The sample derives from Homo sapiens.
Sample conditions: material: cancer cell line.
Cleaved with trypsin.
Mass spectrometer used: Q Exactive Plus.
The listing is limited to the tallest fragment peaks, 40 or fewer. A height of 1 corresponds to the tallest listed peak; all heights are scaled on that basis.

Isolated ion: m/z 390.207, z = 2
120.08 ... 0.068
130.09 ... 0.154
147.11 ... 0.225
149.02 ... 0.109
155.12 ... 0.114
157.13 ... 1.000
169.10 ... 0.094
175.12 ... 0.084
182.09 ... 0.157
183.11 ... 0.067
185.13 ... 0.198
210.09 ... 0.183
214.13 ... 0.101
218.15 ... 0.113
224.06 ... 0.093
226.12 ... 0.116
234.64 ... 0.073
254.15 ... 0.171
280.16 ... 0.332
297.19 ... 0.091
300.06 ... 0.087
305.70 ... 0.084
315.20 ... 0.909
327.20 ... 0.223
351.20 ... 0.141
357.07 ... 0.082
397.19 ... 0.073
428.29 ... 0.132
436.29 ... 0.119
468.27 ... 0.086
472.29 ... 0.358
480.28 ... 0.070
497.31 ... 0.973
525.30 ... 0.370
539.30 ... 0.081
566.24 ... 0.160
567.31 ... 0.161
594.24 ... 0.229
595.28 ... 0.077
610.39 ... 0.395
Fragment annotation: 147.11 [y1] | 218.15 [y2] | 315.20 [y3] | 428.29 [y4] | 595.28 [y5] | 185.13 [b2] | 130.09 [y1-NH3] | 297.19 [y3-H2O] | 497.31 [y5-H3PO4] | 610.39 [y6-H3PO4] | 305.70 [y6-H3PO4(2+)] | 254.15 [b3-H3PO4] | 157.13 [a2] | 169.10 [internal PA]
Match: ALS(+79.97)LPAK
How sure: 99%
Modifications: phosphorylation on S3 | Elemental formula: C32H59N8O12P | Bonds covered: 5 of 6 | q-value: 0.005